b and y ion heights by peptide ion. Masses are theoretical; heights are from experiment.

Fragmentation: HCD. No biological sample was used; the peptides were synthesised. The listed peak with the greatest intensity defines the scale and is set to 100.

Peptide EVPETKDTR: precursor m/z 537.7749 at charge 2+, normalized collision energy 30
175.1190 -> 6 y1
229.1183 -> 2 b2
276.1666 -> 26 y2
423.7194 -> 100 y7^2
473.2536 -> 2 y8^2
519.2885 -> 2 y4
620.3362 -> 12 y5
749.3788 -> 5 y6
846.4316 -> 27 y7

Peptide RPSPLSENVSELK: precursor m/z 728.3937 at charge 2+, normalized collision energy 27
147.1128 -> 59 y1
254.1611 -> 10 b2
260.1969 -> 100 y2
341.1932 -> 6 b3
389.2395 -> 11 y3
441.2274 -> 18 b8^2
476.2715 -> 32 y4
490.7616 -> 33 b9^2
534.2776 -> 16 b10^2
551.3300 -> 8 b5
598.7990 -> 18 b11^2
655.3409 -> 11 b12^2
689.3828 -> 11 y6
767.4046 -> 16 b7
881.4476 -> 22 b8
905.4575 -> 3 y8
980.5160 -> 24 b9
1067.5480 -> 15 b10
1115.5942 -> 3 y10
1196.5906 -> 94 b11
1202.6263 -> 4 y11
1299.6791 -> 12 y12
1309.6747 -> 42 b12

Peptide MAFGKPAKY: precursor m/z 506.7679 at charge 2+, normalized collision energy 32
182.0812 -> 25 y1
203.0849 -> 63 b2
303.6841 -> 2 y5^2
310.1761 -> 27 y2
332.1949 -> 3 y6^2
350.1533 -> 8 b3
381.2133 -> 5 y3
405.7291 -> 37 y7^2
407.1747 -> 4 b4
416.2309 -> 1 b8^2
441.2476 -> 22 y8^2
478.2660 -> 100 y4
535.2697 -> 3 b5
606.3610 -> 12 y5
632.3225 -> 1 b6
663.3824 -> 51 y6
703.3596 -> 4 b7
810.4509 -> 80 y7
831.4545 -> 2 b8
881.4880 -> 45 y8

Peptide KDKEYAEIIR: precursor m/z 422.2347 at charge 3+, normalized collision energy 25
144.6051 -> 1 y2^2
175.1190 -> 28 y1
201.1472 -> 8 y3^2
244.1292 -> 10 b2
251.1370 -> 3 b4^2
265.6685 -> 3 y4^2
288.2030 -> 49 y2
301.1870 -> 9 y5^2
332.6687 -> 15 b5^2
368.1872 -> 24 b6^2
372.2242 -> 4 b3
382.7187 -> 6 y6^2
401.2871 -> 100 y3
432.7085 -> 19 b7^2
489.2505 -> 6 b8^2
501.2667 -> 5 b4
511.2875 -> 11 y8^2
530.3297 -> 100 y4
545.7926 -> 1 b9^2
568.8010 -> 55 y9^2
601.3668 -> 36 y5
664.3301 -> 5 b5
735.3672 -> 5 b6
764.4301 -> 9 y6
864.4098 -> 4 b7
893.4727 -> 6 y7
977.4938 -> 1 b8

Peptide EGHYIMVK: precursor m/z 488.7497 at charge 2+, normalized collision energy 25
147.1128 -> 52 y1
187.0713 -> 1 b2
246.1812 -> 22 y2
324.1302 -> 24 b3
366.1627 -> 1 b6^2
377.2217 -> 20 y3
395.7177 -> 100 y6^2
424.2284 -> 35 y7^2
487.1936 -> 11 b4
490.3058 -> 21 y4
600.2776 -> 16 b5
653.3691 -> 47 y5
731.3181 -> 30 b6
790.4280 -> 6 y6
830.3865 -> 23 b7
847.4495 -> 2 y7

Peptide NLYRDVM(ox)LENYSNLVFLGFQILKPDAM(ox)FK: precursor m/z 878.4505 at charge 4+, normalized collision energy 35
147.1128 -> 19 y1
228.1343 -> 46 b2
294.1812 -> 22 y2
381.2007 -> 6 b6^2
391.1976 -> 10 b3
441.2166 -> 10 y3
454.7184 -> 40 b7^2
511.2604 -> 15 b8^2
512.2537 -> 38 y4
547.2987 -> 11 b4
575.7817 -> 16 b9^2
603.8312 -> 4 y10^2
632.8032 -> 10 b10^2
662.3256 -> 20 b5
677.3654 -> 9 y11^2
705.8762 -> 30 y12^2
714.3348 -> 43 b11^2
724.3334 -> 100 y6
761.3940 -> 36 b6
762.4182 -> 36 y13^2
835.9524 -> 53 y14^2
852.4284 -> 33 y7
871.4143 -> 21 b14^2
885.4866 -> 44 y15^2
908.4294 -> 56 b7
942.0286 -> 7 y16^2
965.5125 -> 27 y8
999.0500 -> 8 y17^2
1021.5135 -> 25 b8
1042.5660 -> 14 y18^2
1078.5966 -> 16 y9
1150.5562 -> 28 b9
1206.6552 -> 10 y10
1264.5990 -> 25 b10
1410.7450 -> 18 y12
1427.6624 -> 4 b11
1523.8291 -> 8 y13
1670.8975 -> 6 y14